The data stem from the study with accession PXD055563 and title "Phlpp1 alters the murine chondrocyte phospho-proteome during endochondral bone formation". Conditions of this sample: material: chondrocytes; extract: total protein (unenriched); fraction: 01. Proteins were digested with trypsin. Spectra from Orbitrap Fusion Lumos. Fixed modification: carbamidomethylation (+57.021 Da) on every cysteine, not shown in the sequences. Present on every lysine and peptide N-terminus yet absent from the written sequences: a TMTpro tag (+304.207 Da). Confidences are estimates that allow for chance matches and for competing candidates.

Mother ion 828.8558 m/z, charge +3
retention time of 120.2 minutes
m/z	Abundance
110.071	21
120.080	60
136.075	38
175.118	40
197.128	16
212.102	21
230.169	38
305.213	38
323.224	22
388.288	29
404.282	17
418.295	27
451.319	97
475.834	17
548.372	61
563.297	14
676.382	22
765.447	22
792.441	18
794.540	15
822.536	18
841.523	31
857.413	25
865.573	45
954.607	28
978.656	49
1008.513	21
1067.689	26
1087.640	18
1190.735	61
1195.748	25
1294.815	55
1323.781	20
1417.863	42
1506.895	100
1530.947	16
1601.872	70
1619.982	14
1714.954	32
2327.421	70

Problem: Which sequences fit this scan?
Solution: KQLPDVQLLAQQLLLR (confident, 99%)

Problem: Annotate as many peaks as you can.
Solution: y1 at 175.118, intact tag at 305.213, y7 at 841.523, b2 at 865.573, y8 at 954.607, b3 at 978.656, y9 at 1067.689, b5 at 1190.735, y10 at 1195.748, y11 at 1294.815, b7 at 1417.863, y13 at 1506.895, b8 at 1530.947, y14 at 1619.982

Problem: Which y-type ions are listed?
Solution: y1, y7, y8, y9, y10, y11, y13 and y14.

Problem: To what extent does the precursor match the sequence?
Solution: The error is +0.3 ppm, given a calculated m/z of 828.8556.

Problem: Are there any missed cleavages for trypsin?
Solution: 1 found, after K1.